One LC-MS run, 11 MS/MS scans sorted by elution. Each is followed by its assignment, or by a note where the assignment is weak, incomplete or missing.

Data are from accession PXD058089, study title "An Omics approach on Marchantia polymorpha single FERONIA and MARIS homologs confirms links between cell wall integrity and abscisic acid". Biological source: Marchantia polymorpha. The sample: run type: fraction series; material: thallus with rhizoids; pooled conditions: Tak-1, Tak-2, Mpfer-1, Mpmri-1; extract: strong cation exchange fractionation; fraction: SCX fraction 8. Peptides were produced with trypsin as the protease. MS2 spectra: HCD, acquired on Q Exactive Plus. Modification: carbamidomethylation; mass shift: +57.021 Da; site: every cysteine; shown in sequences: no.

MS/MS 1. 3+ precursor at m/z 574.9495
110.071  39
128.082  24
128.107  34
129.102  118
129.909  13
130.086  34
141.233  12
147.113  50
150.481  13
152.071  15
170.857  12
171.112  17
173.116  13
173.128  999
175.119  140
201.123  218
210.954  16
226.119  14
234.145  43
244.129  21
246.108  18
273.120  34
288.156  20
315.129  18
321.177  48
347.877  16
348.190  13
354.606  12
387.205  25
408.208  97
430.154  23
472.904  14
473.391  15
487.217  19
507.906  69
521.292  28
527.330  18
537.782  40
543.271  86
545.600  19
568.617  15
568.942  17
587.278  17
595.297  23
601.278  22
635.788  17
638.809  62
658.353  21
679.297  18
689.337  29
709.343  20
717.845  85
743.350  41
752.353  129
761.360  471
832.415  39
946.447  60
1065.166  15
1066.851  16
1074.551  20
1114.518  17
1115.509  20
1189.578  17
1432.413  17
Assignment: SISGTSDKNSSHLSSSK via the M+1 peak
Chance of being right: 0.99
Runners-up: none in contention
Share of listed intensity explained: 78% | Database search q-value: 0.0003
Marked peaks: 110.071 immonium H, 129.102 y1-H2O, 130.086 y1-NH3, 147.113 y1, 173.128 a2, 201.123 b2, 234.145 y2, 244.129 internal DK, 246.108 internal SGT, 288.156 b3, 321.177 y3, 408.208 y4, 507.906 y15^3, 521.292 y5, 537.782 y10^2, 545.600 y16^3, 568.617 precursor-H2O^3, 568.942 precursor-NH3^3, 595.297 y11^2, 601.278 b12^2, 638.809 y12^2, 658.353 y6, 689.337 y13^2, 717.845 y14^2, 752.353 y15-H2O^2, 761.360 y15^2, 832.415 y8, 946.447 y9, 1074.551 y10, 1189.578 y11

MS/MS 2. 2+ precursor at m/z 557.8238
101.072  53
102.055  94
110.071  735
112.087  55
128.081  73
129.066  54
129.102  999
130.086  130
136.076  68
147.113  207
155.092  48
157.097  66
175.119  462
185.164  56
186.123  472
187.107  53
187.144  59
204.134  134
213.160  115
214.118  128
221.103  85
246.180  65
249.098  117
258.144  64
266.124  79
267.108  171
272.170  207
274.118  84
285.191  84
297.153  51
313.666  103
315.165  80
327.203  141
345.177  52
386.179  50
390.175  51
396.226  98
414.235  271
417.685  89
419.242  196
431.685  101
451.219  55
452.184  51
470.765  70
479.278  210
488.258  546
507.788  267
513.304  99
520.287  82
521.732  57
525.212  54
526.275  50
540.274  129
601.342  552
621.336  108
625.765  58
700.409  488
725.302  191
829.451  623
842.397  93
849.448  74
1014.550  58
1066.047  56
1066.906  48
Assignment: VGKEVLGNAAR via the M+1 peak
Chance of being right: 0.99
Runners-up: none in contention
Share of listed intensity explained: 56% | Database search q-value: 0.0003
Marked peaks: 102.055 immonium E, 112.087 immonium R-NH3, 129.102 a2, 157.097 b2, 175.119 y1, 185.164 internal VL-CO, 186.123 internal GK, 213.160 internal VL, 258.144 internal KE, 285.191 b3, 297.153 internal GKE-H2O, 315.165 internal GKE, 396.226 b4-H2O, 414.235 b4, 470.765 y9-NH3^2, 479.278 y9^2, 488.258 y5, 507.788 y10^2, 513.304 b5, 601.342 y6, 700.409 y7, 829.451 y8

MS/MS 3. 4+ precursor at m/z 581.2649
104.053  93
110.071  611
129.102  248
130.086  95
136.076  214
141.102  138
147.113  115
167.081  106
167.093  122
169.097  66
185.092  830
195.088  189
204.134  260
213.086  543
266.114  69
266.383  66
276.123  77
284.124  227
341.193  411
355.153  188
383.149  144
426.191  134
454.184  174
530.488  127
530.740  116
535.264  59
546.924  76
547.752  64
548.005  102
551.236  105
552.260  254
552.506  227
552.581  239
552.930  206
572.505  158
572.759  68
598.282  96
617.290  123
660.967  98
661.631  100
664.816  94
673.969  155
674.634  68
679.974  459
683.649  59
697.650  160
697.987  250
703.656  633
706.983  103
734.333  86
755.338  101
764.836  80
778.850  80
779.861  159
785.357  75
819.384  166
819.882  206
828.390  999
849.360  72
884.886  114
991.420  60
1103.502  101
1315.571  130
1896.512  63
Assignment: DPAGMGHPTENRDLYNPDHGK via the M+1 peak
Chance of being right: 0.99
Runners-up: none in contention
Share of listed intensity explained: 69% | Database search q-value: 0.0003
Marked peaks: 104.053 immonium M, 110.071 immonium H, 129.102 y1-H2O, 130.086 y1-NH3, 136.076 immonium Y, 141.102 internal PA-CO, 147.113 y1, 167.093 internal GH-CO, 169.097 internal PA, 185.092 a2, 195.088 internal GH, 204.134 y2, 213.086 b2, 266.114 b3-H2O, 284.124 b3, 341.193 y3, 383.149 internal GMGH, 535.264 y5-H2O, 551.236 internal PAGMGH, 552.260 y20^4, 552.506 y20^4 13C, 598.282 y15^3, 617.290 y16^3, 664.816 y11^2, 679.974 y18^3, 703.656 y19^3, 779.861 y13^2, 819.384 y14-H2O^2, 819.882 y14-NH3^2, 828.390 y14^2, 884.886 b16^2, 1103.502 y20^2

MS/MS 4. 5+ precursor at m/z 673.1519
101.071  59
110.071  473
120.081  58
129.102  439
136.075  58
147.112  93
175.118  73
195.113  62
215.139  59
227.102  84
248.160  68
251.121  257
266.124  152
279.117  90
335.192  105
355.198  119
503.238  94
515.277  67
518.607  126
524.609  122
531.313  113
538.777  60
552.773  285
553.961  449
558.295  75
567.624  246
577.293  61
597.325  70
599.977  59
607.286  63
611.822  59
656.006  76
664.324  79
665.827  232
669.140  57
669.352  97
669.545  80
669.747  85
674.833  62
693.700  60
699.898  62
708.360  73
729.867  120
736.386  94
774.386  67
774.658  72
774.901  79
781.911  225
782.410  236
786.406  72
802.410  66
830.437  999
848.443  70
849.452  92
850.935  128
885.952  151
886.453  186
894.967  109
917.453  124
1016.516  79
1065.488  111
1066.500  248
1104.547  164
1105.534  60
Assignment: HQADKPNVDVPEKIEPPAIQHVQEEPVSTK via the M+2 peak
Chance of being right: 0.99
Runners-up: none in contention
Share of listed intensity explained: 73% | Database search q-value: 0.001
Marked peaks: 101.071 immonium Q, 110.071 immonium H, 129.102 y1-H2O, 147.112 y1, 195.113 internal PP, 227.102 internal PE, 248.160 y2, 266.124 b2, 335.192 y3, 355.198 internal PEK, 503.238 b9^2, 524.609 b14^3, 531.313 y5, 552.773 b10^2, 553.961 y15^3, 567.624 b15^3, 577.293 y10^2, 597.325 internal PEKIE, 599.977 b16^3, 656.006 b18^3, 665.827 b12^2, 669.140 precursor-H2O^5, 669.352 precursor-NH3^5, 693.700 b19^3, 729.867 b13^2, 736.386 b20^3, 781.911 y14^2, 782.410 y14^2 13C, 786.406 b14^2, 830.437 y15^2, 850.935 b15^2, 885.952 y16-H2O^2, 886.453 y16-NH3^2, 894.967 y16^2, 917.453 y8, 1016.516 y9, 1104.547 b10

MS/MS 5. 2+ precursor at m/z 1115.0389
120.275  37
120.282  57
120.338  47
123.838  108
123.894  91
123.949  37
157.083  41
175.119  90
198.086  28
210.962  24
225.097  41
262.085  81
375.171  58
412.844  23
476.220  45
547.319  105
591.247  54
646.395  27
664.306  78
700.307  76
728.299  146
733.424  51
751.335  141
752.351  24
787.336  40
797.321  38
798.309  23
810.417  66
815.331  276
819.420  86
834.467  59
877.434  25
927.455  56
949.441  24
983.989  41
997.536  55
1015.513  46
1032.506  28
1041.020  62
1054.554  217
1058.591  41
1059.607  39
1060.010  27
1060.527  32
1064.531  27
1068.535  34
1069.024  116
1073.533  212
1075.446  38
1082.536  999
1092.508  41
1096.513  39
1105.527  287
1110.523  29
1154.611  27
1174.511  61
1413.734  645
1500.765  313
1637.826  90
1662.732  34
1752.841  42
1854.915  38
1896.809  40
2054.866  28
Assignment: M(+15.99)NLTDHSPYVGYTSVGTTLR via the M+1 peak
Chance of being right: 0.99
Runners-up: none in contention
Share of listed intensity explained: 77% | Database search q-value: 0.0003
Marked peaks: 175.119 y1, 198.086 b2-CH4SO, 225.097 internal HS, 262.085 b2, 375.171 b3, 476.220 b4, 547.319 y5, 591.247 b5, 646.395 y6, 664.306 b6-CH4SO, 700.307 a6, 728.299 b6, 733.424 y7, 751.335 b7-CH4SO, 787.336 a7, 797.321 b7-H2O, 798.309 b7-NH3, 810.417 y15-H2O^2, 815.331 b7, 819.420 y15^2, 834.467 y8, 927.455 y17^2, 983.989 y18^2, 997.536 y9, 1032.506 y19-NH3^2, 1041.020 y19^2, 1054.554 y10, 1075.446 b9, 1082.536 precursor-CH4SO^2, 1105.527 precursor-H2O^2, 1110.523 b10-CH4SO, 1174.511 b10, 1413.734 y13, 1500.765 y14, 1637.826 y15, 1752.841 y16

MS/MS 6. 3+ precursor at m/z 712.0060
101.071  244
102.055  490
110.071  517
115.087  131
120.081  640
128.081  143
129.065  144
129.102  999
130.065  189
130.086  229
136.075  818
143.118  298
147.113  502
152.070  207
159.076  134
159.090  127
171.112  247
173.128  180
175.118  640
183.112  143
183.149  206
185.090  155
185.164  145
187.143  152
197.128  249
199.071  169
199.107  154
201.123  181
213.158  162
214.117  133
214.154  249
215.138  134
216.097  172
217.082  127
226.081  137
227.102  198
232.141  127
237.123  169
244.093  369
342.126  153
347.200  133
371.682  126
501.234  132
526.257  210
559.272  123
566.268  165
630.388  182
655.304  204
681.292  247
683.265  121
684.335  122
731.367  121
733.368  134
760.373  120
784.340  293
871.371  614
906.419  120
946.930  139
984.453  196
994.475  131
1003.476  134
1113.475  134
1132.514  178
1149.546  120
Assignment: QISQHPSLEELSEEYSTR via the M+1 peak
Chance of being right: 0.90
Runners-up: none in contention
Share of listed intensity explained: 35% | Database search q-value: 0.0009
Marked peaks: 101.071 a1, 102.055 immonium E, 110.071 immonium H, 136.075 immonium Y, 175.118 y1, 214.154 a2, 526.257 y4, 566.268 b10-H2O^2, 655.304 y5, 760.373 b7-H2O, 784.340 y6, 871.371 y7, 984.453 y8, 1003.476 b9-NH3, 1132.514 b10-NH3, 1149.546 b10

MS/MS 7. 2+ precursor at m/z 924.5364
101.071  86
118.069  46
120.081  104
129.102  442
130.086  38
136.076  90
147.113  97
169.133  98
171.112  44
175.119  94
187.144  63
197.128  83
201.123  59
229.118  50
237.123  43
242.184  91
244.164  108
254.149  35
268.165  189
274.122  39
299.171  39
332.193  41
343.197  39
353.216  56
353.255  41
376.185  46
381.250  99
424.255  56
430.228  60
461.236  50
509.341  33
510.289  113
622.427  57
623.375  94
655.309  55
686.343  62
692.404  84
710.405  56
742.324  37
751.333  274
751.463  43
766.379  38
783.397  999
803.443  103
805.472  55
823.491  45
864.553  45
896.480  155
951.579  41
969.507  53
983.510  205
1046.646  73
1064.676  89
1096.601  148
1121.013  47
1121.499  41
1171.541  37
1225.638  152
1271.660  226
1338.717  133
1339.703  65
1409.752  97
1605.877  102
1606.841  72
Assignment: LKPVAIELSLPPQEGQK via the M+1 peak
Chance of being right: 0.99
Runners-up: none in contention
Share of listed intensity explained: 66% | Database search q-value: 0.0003
Marked peaks: 101.071 immonium Q, 129.102 y1-H2O, 130.086 y1-NH3, 147.113 y1, 169.133 internal PV-CO, 171.112 internal VA, 197.128 internal PV, 201.123 internal LS, 242.184 b2, 268.165 internal PVA, 332.193 y3, 381.250 internal PVAI, 461.236 y4, 509.341 b5, 510.289 internal PVAIE, 622.427 b6, 623.375 internal PVAIEL, 686.343 y6, 751.463 b7, 766.379 y7-NH3, 783.397 y7, 803.443 y15^2, 864.553 b8, 896.480 y8, 951.579 b9, 983.510 y9, 1046.646 b10-H2O, 1064.676 b10, 1096.601 y10, 1225.638 y11, 1338.717 y12, 1409.752 y13, 1605.877 y15

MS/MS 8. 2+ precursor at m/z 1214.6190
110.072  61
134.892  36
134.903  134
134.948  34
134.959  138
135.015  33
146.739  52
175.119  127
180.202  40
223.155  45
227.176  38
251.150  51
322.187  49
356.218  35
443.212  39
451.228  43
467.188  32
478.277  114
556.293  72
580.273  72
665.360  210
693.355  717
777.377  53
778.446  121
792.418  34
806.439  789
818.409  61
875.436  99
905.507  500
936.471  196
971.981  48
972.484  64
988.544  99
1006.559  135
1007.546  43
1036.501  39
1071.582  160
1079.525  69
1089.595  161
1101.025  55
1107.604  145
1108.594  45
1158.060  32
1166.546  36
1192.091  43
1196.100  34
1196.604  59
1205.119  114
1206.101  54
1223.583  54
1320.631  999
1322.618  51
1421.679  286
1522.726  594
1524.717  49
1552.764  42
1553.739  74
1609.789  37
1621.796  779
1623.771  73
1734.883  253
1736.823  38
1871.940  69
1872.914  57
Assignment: ILEEAHIVTTPGSGFGPGGEGFVR via the M+1 peak
Chance of being right: 0.99
Runners-up: none in contention
Share of listed intensity explained: 82% | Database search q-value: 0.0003
Marked peaks: 110.072 immonium H, 175.119 y1, 223.155 internal HI-CO, 227.176 b2, 251.150 internal HI, 322.187 internal AHI, 356.218 b3, 443.212 internal LEEA, 451.228 internal EAHI, 467.188 internal EEAH, 478.277 y4, 556.293 b5, 665.360 a6, 693.355 b6, 778.446 a7, 806.439 b7, 818.409 y8, 875.436 y9, 905.507 b8, 936.471 y19^2, 971.981 y20^2, 972.484 y20^2 13C, 988.544 b9-H2O, 1006.559 b9, 1079.525 y11, 1089.595 b10-H2O, 1101.025 y22^2, 1107.604 b10, 1205.119 precursor-H2O^2, 1223.583 y13, 1320.631 y14, 1421.679 y15, 1522.726 y16, 1621.796 y17, 1734.883 y18, 1871.940 y19

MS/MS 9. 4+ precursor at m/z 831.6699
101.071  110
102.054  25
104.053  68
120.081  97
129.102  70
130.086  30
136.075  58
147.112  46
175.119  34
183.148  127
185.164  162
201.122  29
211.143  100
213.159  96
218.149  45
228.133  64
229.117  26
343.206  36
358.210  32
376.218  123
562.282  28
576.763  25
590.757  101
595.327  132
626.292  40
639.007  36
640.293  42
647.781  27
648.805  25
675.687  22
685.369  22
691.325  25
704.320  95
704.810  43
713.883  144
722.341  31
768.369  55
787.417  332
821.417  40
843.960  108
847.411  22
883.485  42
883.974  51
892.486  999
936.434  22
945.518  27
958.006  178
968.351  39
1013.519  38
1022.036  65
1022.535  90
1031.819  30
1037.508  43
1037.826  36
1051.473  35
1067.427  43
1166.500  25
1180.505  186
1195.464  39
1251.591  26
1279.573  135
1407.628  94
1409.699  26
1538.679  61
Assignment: IVEENHVDDEVQMPLFGGRPVIGVEADGTAK via the M+2 peak
Chance of being right: 0.99
Runners-up: none in contention
Share of listed intensity explained: 86% | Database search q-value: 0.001
Marked peaks: 101.071 immonium Q, 102.054 immonium E, 104.053 immonium M, 120.081 immonium F, 129.102 y1-H2O, 130.086 y1-NH3, 147.112 y1, 183.148 internal PL-CO, 185.164 a2, 201.122 y2-NH3, 211.143 internal PL, 213.159 b2, 218.149 y2, 228.133 internal VQ, 229.117 internal VE, 358.210 y4-H2O, 376.218 y4, 562.282 y6, 590.757 b10^2, 595.327 y18^3, 639.007 y19^3, 640.293 b11^2, 685.369 y14^2, 691.325 y7, 704.320 b12^2, 713.883 y15^2, 722.341 b6, 787.417 y16^2, 821.417 b7, 843.960 y17^2, 847.411 y9, 883.485 y18-H2O^2, 883.974 y18-NH3^2, 892.486 y18^2, 936.434 b8, 958.006 y19^2, 1013.519 y20-NH3^2, 1022.036 y20^2, 1022.535 y20^2 13C, 1051.473 b9, 1180.505 b10, 1279.573 b11, 1407.628 b12, 1538.679 b13

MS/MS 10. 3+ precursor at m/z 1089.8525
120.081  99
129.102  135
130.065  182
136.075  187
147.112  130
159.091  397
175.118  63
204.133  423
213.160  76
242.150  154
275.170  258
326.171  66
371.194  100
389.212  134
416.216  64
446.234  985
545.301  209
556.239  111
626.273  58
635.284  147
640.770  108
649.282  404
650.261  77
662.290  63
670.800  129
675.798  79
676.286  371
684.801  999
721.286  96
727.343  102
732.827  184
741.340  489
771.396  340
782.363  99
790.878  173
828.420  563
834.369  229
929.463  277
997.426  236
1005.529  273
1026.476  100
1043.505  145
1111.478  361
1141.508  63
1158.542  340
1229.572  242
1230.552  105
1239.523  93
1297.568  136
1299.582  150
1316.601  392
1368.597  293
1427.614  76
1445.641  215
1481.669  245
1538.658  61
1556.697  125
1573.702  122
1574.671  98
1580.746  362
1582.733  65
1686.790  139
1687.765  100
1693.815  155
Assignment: NPADHDALYNWALVLQESADNTGPEVGNAGK via the M+1 peak
Chance of being right: 0.99
Runners-up: none in contention
Share of listed intensity explained: 87% | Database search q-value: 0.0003
Marked peaks: 129.102 y1-H2O, 136.075 immonium Y, 147.112 y1, 159.091 immonium W, 204.133 y2, 213.160 internal LV, 242.150 internal LQ, 275.170 y3, 326.171 internal PEV, 371.194 internal LQE, 389.212 y4, 446.234 y5, 545.301 y6, 556.239 b10^2, 640.770 b11-NH3^2, 649.282 b11^2, 675.798 b12-H2O^2, 676.286 b12-NH3^2, 684.801 b12^2, 721.286 b7, 732.827 b13-NH3^2, 741.340 b13^2, 771.396 y8, 782.363 b14-NH3^2, 790.878 b14^2, 828.420 y9, 834.369 b8, 929.463 y10, 997.426 b9, 1026.476 y11-NH3, 1043.505 y11, 1111.478 b10, 1141.508 y12-NH3, 1158.542 y12, 1229.572 y13, 1297.568 b11, 1299.582 y14-NH3, 1316.601 y14, 1368.597 b12, 1427.614 y15-H2O, 1445.641 y15, 1481.669 b13, 1556.697 y16-NH3, 1573.702 y16, 1580.746 b14, 1686.790 y17, 1693.815 b15

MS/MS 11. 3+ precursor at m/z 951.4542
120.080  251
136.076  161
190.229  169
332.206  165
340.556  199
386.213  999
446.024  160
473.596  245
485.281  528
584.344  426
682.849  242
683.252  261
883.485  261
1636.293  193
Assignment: GHNFALNATFDEVDADSYDALVVPGGR via the M+2 peak
Chance of being right: 0.60
Runners-up: none in contention
Marked peaks: 120.080 immonium F, 136.076 immonium Y, 386.213 y4, 485.281 y5, 584.344 y6, 883.485 y9